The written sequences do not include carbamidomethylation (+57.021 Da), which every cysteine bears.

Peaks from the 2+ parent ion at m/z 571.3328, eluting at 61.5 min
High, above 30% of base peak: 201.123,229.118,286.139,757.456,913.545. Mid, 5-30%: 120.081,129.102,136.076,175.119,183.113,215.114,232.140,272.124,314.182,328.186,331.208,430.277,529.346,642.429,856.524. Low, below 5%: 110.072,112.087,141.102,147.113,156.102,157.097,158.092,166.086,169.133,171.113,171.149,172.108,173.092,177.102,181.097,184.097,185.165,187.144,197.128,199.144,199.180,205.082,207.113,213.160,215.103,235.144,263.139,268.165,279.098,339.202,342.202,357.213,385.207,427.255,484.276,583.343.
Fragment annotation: immonium R-NH3 (112.087) | int GV-CO (129.102) | int GV (157.097) | y1-NH3+ (158.092) | int LG (171.113) | int VV-CO (171.149) | y1+ (175.119) | int LV-CO (185.165) | int VV (199.144) | a2+ (201.123) | int LV (213.160) | int VD (215.103) | y2-NH3+ (215.114) | b2+ (229.118) | y2+ (232.140) | int GVD (272.124) | b3+ (286.139) | y3-NH3+ (314.182) | int VDL (328.186) | y3+ (331.208) | a4+ (357.213) | b4+ (385.207) | int VDLV (427.255) | y4+ (430.277) | y5+ (529.346) | y6+ (642.429) | y7+ (757.456) | y8+ (856.524) | y9+ (913.545)
Match: DLGVDLVVVGR 99%
PTMs: none; Chemical formula: C50H88N14O16; Monoisotopic mass: 1140.6503 Da; Share of listed intensity explained: 83%; Bonds covered: 9 of 10; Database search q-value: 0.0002; Precursor neutral mass: 1140.651 Da; Residues the ladder does not order: D1-L2

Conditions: In terms of species, the sample is from Synechococcus elongatus PCC 7942 = FACHB-805. The study examines how thylakoid membranes and photosynthetic complexes are formed in the cyanobacterium Synechococcus elongatus PCC 7942. Thylakoid biogenesis was modulated by light: cultures were grown 14 days under growth light or high light, then the high-light culture was moved to low light for 5 days. Thylakoid membrane proteomes were compared across these stages by label-free quantification. Recorded for this sample: strain: PCC 7942; material: isolated thylakoid membranes; genotype: wild type; medium: BG11; treatment: growth light (40 µmol photons m-2 s-1); time: 14 days. Digested with trypsin. The spectra were recorded on Q Exactive.